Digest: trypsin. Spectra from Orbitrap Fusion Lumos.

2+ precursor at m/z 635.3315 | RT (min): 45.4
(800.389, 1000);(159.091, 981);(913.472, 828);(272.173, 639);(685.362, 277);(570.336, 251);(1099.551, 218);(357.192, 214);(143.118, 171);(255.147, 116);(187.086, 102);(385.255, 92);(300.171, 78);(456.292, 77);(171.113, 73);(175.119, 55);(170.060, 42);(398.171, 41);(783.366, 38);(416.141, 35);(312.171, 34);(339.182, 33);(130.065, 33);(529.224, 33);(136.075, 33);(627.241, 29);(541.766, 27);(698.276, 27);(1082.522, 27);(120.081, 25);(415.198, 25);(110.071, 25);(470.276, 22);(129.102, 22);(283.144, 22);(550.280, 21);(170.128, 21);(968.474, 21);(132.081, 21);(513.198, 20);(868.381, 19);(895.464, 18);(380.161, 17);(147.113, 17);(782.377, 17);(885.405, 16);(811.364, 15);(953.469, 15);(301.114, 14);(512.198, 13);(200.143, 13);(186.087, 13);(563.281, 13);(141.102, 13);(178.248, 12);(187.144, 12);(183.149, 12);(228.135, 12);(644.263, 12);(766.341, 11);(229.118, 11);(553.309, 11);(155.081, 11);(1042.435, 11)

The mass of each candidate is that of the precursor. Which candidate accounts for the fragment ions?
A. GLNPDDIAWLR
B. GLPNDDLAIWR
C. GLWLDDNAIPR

C
Compare the matched b and y ions: 4 for A, 4 for B and 14 for C.

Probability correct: 0.99
Annotation: a2 (143.12), immonium W (159.09), b2 (171.11), y1 (175.12), internal-NA (186.09), internal-LD (229.12), y2-NH3 (255.15), y2 (272.17), internal-LW (300.17), internal-DNA (301.11), b3-H2O (339.18), b3 (357.19), y3 (385.26), internal-WLD (415.20), internal-DDNA (416.14), y4 (456.29), b4 (470.28), y9-NH3 2+ (541.77), y9 2+ (550.28), y5-NH3 (553.31), y5 (570.34), y6 (685.36), y7-H2O (782.38), y7-NH3 (783.37), y7 (800.39), b8-NH3 (868.38), b8 (885.41), y8-H2O (895.46), y8 (913.47), y9-NH3 (1082.52), y9 (1099.55)